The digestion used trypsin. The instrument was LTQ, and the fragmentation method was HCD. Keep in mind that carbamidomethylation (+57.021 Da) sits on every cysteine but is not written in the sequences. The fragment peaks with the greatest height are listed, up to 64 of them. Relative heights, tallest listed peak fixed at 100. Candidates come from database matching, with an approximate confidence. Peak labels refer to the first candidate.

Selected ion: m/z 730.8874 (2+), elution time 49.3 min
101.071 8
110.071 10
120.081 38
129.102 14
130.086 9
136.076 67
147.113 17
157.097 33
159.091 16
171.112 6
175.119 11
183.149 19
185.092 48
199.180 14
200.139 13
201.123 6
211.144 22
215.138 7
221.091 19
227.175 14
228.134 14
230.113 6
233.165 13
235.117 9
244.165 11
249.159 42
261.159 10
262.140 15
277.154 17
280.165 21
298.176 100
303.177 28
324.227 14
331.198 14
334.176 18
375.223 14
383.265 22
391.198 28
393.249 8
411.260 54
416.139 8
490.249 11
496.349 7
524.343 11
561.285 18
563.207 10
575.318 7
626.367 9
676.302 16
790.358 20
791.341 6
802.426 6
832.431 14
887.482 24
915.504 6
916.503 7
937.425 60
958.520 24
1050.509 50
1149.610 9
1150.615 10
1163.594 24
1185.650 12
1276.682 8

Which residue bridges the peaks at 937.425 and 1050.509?
The separation is 113.084, consistent with leucine or isoleucine (L/I) at residue mass 113.084.

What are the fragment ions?
298.176 is b3 | 937.425 is y8 | 411.260 is b4 | 1050.509 is y9 | 185.092 is b2 | 120.081 is Imm-F | 157.097 is a2 | 1163.594 is y10 | 211.144 is internal PL | 383.265 is a4 | 280.165 is b3-18 | 790.358 is y7 | 183.149 is internal PL-28 | 561.285 is y5 | 147.113 is y1 | 262.140 is y2 | 199.180 is internal LL-28 | 227.175 is internal LL | 324.227 is internal PLL | 129.102 is y1-18 | 375.223 is y3 | 233.165 is internal IF-28 | 490.249 is y4 | 524.343 is b5 | 261.159 is internal IF | 130.086 is y1-17 | 393.249 is b4-18 | 416.139 is internal NDAD | 1276.682 is y11 | 496.349 is a5

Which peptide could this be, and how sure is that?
{"SPLLIFNDADIDK": "99%"}

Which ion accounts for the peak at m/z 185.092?
m/z: 185.092 | Ion: b2 | Description: the first 2 residues (SP), charge 1+

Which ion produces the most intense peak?
Assignment for m/z 298.176: b3, i.e. the first 3 residues (SPL), charge 1+.